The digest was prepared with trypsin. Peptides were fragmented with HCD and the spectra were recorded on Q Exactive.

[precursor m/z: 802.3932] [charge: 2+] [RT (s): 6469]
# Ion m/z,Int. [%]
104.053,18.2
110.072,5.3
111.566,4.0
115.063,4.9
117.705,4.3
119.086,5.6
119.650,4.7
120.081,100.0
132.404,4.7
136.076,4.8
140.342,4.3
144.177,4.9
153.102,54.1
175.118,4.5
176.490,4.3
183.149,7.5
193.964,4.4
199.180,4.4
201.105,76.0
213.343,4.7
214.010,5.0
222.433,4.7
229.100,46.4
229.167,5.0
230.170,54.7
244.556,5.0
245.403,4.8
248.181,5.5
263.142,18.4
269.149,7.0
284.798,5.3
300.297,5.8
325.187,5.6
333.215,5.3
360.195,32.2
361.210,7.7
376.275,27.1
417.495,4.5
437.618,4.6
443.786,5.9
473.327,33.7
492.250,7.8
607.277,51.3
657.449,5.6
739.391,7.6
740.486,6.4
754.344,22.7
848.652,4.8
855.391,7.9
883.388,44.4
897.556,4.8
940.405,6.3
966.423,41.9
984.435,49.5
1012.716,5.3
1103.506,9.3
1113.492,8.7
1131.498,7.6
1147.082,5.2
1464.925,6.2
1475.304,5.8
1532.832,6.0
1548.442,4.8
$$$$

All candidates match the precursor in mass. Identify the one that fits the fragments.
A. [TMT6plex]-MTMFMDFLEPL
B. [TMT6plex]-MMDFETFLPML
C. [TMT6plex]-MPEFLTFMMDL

The peptide is [TMT6plex]-MMDFETFLPML (B). Ion types: b and y; matched: 1 for A, 9 for B and 1 for C.

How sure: 99%
Matched peaks: y2 (263.142) | y3 (360.195) | b1 (361.210) | b2 (492.250) | b3 (607.277) | b4 (754.344) | b5 (883.388) | b6 (984.435) | b7 (1131.498) | b6-H2O (966.423) | b7-H2O (1113.492) | a1 (333.215) | a5 (855.391) | a7 (1103.506) | internal PM-CO (201.105) | internal PM (229.100) | immonium M (104.053) | immonium F (120.081) | cleaved tag (230.170)